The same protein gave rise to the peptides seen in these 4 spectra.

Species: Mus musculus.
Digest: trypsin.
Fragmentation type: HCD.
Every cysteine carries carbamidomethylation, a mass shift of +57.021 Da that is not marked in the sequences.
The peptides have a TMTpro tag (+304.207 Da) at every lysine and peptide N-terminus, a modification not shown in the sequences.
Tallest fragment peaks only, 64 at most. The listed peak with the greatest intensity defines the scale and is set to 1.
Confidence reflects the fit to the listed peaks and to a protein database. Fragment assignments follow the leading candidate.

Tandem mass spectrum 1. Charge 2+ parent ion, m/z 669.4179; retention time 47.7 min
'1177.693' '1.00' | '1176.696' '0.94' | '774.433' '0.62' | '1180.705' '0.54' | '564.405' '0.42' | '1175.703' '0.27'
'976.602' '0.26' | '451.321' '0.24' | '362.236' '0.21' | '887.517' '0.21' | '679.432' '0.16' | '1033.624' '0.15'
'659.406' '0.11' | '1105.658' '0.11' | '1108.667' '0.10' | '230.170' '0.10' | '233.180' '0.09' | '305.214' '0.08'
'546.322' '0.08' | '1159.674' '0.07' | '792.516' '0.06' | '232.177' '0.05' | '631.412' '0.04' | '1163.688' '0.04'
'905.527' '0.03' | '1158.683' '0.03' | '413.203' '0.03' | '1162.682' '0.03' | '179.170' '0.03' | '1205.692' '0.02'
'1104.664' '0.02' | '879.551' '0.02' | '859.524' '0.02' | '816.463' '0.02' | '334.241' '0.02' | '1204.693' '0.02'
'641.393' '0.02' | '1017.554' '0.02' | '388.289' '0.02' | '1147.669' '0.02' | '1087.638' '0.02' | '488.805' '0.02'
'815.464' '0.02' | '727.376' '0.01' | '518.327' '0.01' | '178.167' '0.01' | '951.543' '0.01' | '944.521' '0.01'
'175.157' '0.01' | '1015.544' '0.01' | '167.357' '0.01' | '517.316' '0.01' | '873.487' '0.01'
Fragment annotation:
305.214 tag ion
334.241 a1
362.236 b1
413.203 internal PSLD
451.321 y1
488.805 y6(2+)
518.327 a3
546.322 b3
564.405 y2
631.412 a4
641.393 b4-18
659.406 b4
679.432 y3
774.433 b5
792.516 y4
859.524 a6
879.551 y5
887.517 b6
976.602 y6
Proposed peptide: GPSLDIK
Confidence in the match: very strong, 99%

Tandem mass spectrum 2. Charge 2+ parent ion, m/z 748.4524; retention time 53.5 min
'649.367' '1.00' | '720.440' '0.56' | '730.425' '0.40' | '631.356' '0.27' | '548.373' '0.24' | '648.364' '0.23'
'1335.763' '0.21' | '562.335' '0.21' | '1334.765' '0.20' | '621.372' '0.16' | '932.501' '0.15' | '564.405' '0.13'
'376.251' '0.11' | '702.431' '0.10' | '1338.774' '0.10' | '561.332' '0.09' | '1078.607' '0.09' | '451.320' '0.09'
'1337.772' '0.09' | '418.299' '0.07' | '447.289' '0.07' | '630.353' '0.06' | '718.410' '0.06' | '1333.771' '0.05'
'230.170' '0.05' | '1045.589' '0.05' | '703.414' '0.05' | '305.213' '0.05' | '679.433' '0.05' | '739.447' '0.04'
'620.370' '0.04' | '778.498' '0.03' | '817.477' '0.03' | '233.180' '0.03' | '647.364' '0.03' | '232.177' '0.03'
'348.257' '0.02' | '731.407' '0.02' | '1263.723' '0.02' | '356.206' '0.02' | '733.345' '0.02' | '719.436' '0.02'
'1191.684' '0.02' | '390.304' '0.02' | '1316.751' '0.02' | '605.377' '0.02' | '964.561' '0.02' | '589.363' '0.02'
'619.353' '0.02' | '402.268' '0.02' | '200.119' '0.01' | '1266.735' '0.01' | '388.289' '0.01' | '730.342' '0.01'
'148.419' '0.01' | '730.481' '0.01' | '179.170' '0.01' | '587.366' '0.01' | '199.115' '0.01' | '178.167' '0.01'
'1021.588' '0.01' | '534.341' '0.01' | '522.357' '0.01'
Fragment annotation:
305.213 tag ion
390.304 a1
418.299 b1
451.320 y1
564.405 y2
589.363 b4
679.433 y3
718.410 b5
739.447 parent-18(2+)
778.498 y4
817.477 b6
932.501 b7
964.561 y6
1021.588 y7
1045.589 b8
1078.607 y8
Proposed peptide: LGGGEVDLK
Confidence in the match: very strong, 99%

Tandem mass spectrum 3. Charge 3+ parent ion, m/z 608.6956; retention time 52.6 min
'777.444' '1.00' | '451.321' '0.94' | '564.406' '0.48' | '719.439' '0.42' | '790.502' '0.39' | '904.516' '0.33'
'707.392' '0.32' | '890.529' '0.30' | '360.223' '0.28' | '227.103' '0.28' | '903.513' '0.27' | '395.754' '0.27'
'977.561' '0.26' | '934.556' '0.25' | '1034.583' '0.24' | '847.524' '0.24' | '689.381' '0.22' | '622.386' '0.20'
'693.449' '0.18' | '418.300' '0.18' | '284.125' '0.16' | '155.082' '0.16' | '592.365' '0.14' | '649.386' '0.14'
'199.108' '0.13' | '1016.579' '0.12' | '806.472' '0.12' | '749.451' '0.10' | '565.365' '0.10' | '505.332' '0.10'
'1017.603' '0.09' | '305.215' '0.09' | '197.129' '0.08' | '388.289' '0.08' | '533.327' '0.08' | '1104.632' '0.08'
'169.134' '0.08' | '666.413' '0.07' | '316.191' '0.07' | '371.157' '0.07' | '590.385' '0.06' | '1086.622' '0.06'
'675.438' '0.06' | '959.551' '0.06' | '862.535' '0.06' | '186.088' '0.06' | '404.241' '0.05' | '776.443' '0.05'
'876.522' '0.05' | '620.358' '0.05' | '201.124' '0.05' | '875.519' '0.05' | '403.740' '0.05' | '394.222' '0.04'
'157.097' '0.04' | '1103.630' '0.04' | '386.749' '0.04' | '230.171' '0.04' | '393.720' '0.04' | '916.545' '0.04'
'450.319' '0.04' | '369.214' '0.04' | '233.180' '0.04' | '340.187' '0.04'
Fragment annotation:
155.082 internal GP
186.088 internal GQ
199.108 internal PE-28
201.124 internal IS
227.103 internal PE
284.125 internal GPE
305.215 tag ion
340.187 internal PEI
371.157 internal SGPE
386.749 y4-18(2+)
395.754 y4(2+)
418.300 b1
451.321 y1
505.332 b2
564.406 y2
592.365 b3
649.386 b4
675.438 y3-18
693.449 y3
749.451 a5
777.444 b5
790.502 y4
847.524 y5
862.535 a6
890.529 b6
916.545 y6-18
934.556 y6
959.551 b7-18
977.561 b7
1016.579 b8-18
1034.583 b8
Proposed peptide: LSSGQISGPEIK
Confidence in the match: very strong, 99%

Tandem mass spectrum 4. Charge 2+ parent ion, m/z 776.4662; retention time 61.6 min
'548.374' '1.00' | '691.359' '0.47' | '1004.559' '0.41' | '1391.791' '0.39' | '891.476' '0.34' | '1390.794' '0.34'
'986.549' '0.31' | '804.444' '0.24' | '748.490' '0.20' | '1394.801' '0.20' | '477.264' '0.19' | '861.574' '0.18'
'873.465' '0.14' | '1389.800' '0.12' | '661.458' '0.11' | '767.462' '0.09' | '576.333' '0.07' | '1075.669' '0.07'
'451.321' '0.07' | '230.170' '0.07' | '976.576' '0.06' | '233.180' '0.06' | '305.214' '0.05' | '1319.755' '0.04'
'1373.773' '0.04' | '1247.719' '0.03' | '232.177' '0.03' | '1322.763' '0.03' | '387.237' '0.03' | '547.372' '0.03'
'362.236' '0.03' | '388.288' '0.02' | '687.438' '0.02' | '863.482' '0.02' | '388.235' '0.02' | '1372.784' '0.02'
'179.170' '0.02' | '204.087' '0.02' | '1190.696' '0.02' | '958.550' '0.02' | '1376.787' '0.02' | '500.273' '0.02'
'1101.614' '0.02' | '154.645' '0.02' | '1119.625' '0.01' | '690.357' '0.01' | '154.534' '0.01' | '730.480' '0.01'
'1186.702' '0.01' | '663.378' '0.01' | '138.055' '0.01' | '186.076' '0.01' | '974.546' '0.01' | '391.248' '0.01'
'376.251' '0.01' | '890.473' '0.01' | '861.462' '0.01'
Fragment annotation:
305.214 tag ion
362.236 b1
451.321 y1
477.264 b2
548.374 y2
576.333 b3
661.458 y3
691.359 b4
730.480 y4-18
748.490 y4
767.462 parent-18(2+)
804.444 b5
861.574 y5
863.482 a6
873.465 b6-18
891.476 b6
986.549 b7-18
1004.559 b7
1075.669 y7
1101.614 b8
1190.696 y8
Proposed peptide: GDVDISLPK
Confidence in the match: very strong, 99%

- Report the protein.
  AHNAK nucleoprotein (Ahnak, E9Q616).